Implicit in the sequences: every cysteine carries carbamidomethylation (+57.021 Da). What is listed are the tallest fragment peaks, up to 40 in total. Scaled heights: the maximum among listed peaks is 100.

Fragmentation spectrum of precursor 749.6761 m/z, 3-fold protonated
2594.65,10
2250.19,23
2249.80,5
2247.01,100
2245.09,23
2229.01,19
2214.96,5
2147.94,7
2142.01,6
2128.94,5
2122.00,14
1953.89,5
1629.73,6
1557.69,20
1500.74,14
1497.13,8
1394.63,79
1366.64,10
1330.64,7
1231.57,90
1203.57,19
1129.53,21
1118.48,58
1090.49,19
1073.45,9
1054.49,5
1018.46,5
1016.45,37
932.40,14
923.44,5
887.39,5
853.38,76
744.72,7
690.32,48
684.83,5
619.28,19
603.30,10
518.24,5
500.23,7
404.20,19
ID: KDAHM[+15.9949]FWWLYYATNPCK, 99%
PTMs: oxidation on M5; Elemental formula: C106H143N25O26S2; Bond coverage: 8 of 16; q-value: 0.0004; Source protein: Retinoid-inducible serine carboxypeptidase (Scpep1, Q920A5); Position in protein: 47-63; Organism: Mus musculus; Measured neutral mass: 2246.006 Da; Stretches of unproven order: K1-W7, P15-K17
Peaks accounted for: 2247.01 prec, 1231.57 b9, 1394.63 b10, 853.38 y7, 1118.48 b8, 690.32 y6, 1016.45 y8, 1129.53 y9, 1557.69 b11, 1090.49 a8, 1203.57 a9, 404.20 y3, 619.28 y5, 932.40 b7, 1366.64 a10, 1330.64 b10-CH4SO, 500.23 y4-H2O, 518.24 y4, 1054.49 b8-CH4SO

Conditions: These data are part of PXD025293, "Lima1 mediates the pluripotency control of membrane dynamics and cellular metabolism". The analysed material came from Mus musculus. Experimental condition: treatment: proximity-dependent biotinylation of Lima1 interactors; extract: anti-biotin antibody enrichment of biotinylated peptides. Protein cleavage by trypsin. Analysis was carried out on timsTOF Pro. Fragment m/z values are singly charged equivalents where a charge could be assigned, and as recorded otherwise.